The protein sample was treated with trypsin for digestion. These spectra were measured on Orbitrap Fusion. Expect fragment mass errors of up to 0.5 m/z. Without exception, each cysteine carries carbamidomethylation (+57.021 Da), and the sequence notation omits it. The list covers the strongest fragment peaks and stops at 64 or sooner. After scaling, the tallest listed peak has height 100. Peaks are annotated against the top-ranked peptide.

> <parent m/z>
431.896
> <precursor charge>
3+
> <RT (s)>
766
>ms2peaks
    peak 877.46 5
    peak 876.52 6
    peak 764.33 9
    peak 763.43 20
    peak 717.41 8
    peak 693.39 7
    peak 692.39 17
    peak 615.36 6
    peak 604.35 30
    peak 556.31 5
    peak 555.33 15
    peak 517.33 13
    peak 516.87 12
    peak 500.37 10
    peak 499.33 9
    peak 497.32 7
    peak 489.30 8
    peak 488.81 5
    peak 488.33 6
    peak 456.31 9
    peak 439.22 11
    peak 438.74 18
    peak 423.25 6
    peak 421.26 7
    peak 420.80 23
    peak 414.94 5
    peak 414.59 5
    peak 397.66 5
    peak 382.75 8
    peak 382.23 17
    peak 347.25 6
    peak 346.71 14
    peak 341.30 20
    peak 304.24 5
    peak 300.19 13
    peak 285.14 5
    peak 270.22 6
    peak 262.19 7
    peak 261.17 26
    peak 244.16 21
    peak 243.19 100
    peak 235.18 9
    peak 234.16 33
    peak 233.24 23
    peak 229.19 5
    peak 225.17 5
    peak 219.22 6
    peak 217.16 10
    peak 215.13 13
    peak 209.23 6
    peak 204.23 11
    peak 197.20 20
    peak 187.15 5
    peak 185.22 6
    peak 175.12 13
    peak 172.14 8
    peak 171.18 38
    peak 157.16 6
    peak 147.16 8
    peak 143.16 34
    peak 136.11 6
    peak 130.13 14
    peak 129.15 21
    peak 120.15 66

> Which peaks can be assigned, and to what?
147.16: y1 +K, 204.23: y2 +G, 341.30: y3 +H, 171.18: y3++, 456.31: y4 +D, 555.33: y5 +V, 692.39: y6 +H, 346.71: y6++, 763.43: y7 +A, 382.23: y7++, 876.52: y8 +I, 438.74: y8++, 488.33: y9++ +V, 516.87: y10++ +G, 129.15: y1-H2O, 187.15: y2-NH3, 234.16: a2, 120.15: F immonium, 556.31: y5 iso1, 693.39: y6 iso1, 764.33: y7 iso1

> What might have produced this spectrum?
NFGVIAHVDHGK (confidence 0.99)